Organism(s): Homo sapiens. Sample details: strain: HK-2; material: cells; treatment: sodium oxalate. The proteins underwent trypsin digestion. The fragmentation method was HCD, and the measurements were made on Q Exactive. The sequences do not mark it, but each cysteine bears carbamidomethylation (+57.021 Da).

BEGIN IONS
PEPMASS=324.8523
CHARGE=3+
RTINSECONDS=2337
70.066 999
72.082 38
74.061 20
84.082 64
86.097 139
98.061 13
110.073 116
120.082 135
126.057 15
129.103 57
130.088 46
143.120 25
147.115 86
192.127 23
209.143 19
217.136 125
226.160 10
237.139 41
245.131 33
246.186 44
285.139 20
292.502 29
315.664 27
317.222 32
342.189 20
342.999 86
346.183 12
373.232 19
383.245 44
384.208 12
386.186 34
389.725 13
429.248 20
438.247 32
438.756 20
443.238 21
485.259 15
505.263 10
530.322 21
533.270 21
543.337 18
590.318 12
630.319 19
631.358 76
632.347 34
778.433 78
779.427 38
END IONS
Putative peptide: PPFTFHVK
Assignment confidence: confident, 99%
Elemental formula: C49H69N11O10; Calculated mass: 971.5229 Da; Matched intensity: 80%; Bonds covered: 7 of 7; Source protein: Caveolae-associated protein 1 (CAVIN1, Q6NZI2); Taxon: Homo sapiens; Precursor neutral mass: 971.535 Da; Termini: one end was not made by the enzyme; Order taken from the database: none
Peaks accounted for: [(70.066, "immonium P"), (120.082, "immonium F"), (217.136, "internal-PF-CO"), (110.073, "immonium H"), (147.115, "y1+"), (778.433, "y6+"), (631.358, "y5+"), (84.082, "immonium K-NH3"), (129.103, "y1-H2O+"), (130.088, "y1-NH3+"), (246.186, "y2+"), (383.245, "y3+"), (237.139, "internal-HV"), (72.082, "immonium V"), (386.186, "internal-TFH"), (245.131, "internal-PF"), (438.247, "y7++"), (292.502, "y7+++"), (192.127, "y3++"), (443.238, "b4+"), (342.189, "b3+"), (429.248, "y7-H2O++"), (74.061, "y1++"), (285.139, "internal-FH"), (209.143, "internal-HV-CO"), (485.259, "internal-TFHV"), (389.725, "y6++"), (384.208, "internal-FHV")]